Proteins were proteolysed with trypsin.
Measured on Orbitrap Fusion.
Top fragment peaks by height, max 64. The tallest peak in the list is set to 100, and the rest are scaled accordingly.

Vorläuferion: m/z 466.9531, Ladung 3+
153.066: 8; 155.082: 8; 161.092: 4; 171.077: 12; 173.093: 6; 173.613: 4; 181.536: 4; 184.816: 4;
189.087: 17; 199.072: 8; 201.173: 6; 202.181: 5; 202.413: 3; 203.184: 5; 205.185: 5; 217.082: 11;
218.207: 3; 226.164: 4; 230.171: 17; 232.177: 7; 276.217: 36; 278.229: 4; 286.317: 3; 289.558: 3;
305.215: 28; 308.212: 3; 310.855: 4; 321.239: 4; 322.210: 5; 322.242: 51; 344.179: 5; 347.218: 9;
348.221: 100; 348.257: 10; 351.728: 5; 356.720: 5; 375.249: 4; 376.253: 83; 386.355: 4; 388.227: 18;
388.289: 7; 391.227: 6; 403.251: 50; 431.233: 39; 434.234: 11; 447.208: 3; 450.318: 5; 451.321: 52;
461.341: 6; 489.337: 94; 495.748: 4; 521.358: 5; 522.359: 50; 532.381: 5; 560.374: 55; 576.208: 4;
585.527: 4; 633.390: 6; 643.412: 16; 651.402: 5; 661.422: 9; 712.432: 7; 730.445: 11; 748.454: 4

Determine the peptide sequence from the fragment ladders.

The precursor ion at m/z 466.9531 carries charge 3+, so its neutral mass is 1397.837 Da.

y series read C-terminus first; origin at water plus a proton (19.018):
y1 451.321: +432.303 = K(+304.21)
y2 522.359: +71.038 = A
y3 651.402: +129.043 = E
Interval from the last y ion to the full peptide (MH+): 747.44 = a gap, left open

b series (read from the N-terminus; start 1.007, a proton):
b1 376.253: +375.246 = A with the terminal +304.21
b2 489.337: +113.084 = L/I
b3 560.374: +71.037 = A
b4 661.422: +101.048 = T
b5 748.454: +87.032 = S
What is left from the last b ion to MH+ less water: 632.38 = a gap, left open

Peptide matched to the spectrum: [+304.2071]-ALATSEAK[+304.2071], computed mass 1397.838 Da. The mass differences alone cannot distinguish L from I.

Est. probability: 99%
Explained peaks:
y1 451.321
y1++ 226.164
y2 522.359
y3 651.402
b1 376.253
b2 489.337
b3 560.374
b4 661.422
b5 748.454
y3-H2O 633.390
b4-H2O 643.412
b5-H2O 730.445
a1 348.257
a2 461.341
a3 532.381
int AT-H2O 155.082
int TS-CO 161.092
int TS-H2O 171.077
int AT 173.093
int TS 189.087
int SE-H2O 199.072
int SE 217.082
cleaved tag 305.215